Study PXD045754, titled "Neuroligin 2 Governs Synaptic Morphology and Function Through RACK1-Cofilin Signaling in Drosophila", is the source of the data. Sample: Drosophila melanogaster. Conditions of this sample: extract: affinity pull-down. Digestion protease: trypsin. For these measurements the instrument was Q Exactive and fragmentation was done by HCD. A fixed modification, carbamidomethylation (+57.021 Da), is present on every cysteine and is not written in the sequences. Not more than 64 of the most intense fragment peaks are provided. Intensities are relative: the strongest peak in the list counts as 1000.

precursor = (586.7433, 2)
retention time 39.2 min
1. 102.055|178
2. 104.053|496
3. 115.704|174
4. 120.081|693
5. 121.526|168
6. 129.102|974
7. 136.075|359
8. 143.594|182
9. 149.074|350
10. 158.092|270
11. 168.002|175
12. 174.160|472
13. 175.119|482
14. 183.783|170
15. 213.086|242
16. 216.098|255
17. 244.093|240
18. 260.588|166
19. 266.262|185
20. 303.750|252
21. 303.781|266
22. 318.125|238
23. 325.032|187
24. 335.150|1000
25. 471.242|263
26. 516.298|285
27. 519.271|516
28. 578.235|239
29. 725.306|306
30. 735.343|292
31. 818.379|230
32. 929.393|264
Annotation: y1 +R (175.119), y2 +C (335.150), y4 +QD (578.235), y5 +F (725.306), y7 +GF (929.393), b2 +NE (244.093), y1-NH3 (158.092), y2-NH3 (318.125), a2 (216.098), immonium E (102.055), immonium F (120.081)
Likeliest peptide: NEGFFQDCR [99%]
Modified residues: only the fixed ones; Calculated mass: 1171.4717 Da; Backbone bonds with an ion: 5 of 8; From protein: MORN repeat-containing protein 4 homolog (rtp, Q9VN91); Protein positions: 161-169; Order taken from the database: N1-E2, G3-F4, Q6-D7